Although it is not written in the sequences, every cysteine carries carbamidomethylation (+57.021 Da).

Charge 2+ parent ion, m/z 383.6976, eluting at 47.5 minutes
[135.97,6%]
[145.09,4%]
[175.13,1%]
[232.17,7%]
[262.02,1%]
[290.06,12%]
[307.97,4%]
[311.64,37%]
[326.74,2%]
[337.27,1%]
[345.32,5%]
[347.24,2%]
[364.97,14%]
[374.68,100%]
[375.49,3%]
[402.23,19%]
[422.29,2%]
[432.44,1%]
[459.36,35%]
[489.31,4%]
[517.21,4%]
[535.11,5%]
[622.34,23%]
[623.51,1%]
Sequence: GSYGGLGR
Confidence: 99%
Error: +4.8 ppm; Explained intensity: 96%; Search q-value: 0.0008; Protein: Major ampullate spidroin 3B variant 3 (MaSp3B3, A0A8X6WIM3); Protein positions: 389-396; Neutral mass: 765.381 Da
Identified fragments: 135.97 (immonium Y), 145.09 (b2), 175.13 (y1), 232.17 (y2), 290.06 (b3-H2O), 307.97 (b3), 311.64 (y6++), 345.32 (y3), 347.24 (b4-H2O), 364.97 (b4), 374.68 (p-H2O++), 402.23 (y4), 422.29 (b5), 459.36 (y5), 517.21 (b6-H2O), 535.11 (b6), 622.34 (y6), 623.51 (y6 M+1)

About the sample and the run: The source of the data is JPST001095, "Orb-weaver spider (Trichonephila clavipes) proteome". The sample derives from Trichonephila clavipes. Proteolysis: trypsin. The measurements were made on LTQ Orbitrap. MS2 resolution: low (0.5 m/z tolerance).